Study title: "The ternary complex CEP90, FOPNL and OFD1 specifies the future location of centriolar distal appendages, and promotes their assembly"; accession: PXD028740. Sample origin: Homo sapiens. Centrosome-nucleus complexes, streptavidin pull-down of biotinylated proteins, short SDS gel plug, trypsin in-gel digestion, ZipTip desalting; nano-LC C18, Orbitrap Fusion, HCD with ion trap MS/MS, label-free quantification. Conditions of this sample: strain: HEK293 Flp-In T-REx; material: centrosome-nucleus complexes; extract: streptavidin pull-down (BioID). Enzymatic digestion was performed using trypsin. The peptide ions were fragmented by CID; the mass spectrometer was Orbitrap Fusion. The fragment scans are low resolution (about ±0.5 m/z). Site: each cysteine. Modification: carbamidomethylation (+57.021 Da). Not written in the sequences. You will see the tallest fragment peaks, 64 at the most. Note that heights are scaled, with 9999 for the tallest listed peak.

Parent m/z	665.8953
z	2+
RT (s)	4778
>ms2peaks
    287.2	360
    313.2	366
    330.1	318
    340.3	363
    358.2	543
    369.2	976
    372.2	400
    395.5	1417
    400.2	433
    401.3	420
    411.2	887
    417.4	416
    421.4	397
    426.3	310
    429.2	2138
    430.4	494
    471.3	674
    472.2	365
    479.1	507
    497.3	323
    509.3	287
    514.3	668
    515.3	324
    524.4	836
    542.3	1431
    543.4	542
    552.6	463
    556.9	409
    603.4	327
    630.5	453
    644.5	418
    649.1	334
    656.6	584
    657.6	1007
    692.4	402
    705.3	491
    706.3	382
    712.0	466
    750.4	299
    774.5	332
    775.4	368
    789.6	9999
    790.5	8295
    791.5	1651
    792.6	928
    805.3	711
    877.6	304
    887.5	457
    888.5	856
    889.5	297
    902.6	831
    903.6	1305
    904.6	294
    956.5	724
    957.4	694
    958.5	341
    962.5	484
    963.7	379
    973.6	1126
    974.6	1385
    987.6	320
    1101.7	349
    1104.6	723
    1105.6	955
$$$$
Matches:
  AASGAAIPPLIPPR 99%
Formula: C61H103N17O16 | Error: -0.6 ppm | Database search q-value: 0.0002 | Protein: Insulin receptor substrate 4 (IRS4, O14654) | Observed mass: 1329.776 Da | Specificity: one end was not made by the enzyme | Order taken from the database: A1-S3, P9-I11, P12-R14
Fragment annotation:
- b4, 287.2
- a5, 330.1
- b5-H2O, 340.3
- b5, 358.2
- y3, 369.2
- y7^2, 395.5
- b6-H2O, 411.2
- b6, 429.2
- b6 13C, 430.4
- b7-H2O, 524.4
- b7, 542.3
- b7 13C, 543.4
- y6, 692.4
- y7, 789.6
- y8, 902.6
- b11, 962.5
- b11 13C, 963.7
- y9, 973.6
- y11, 1101.7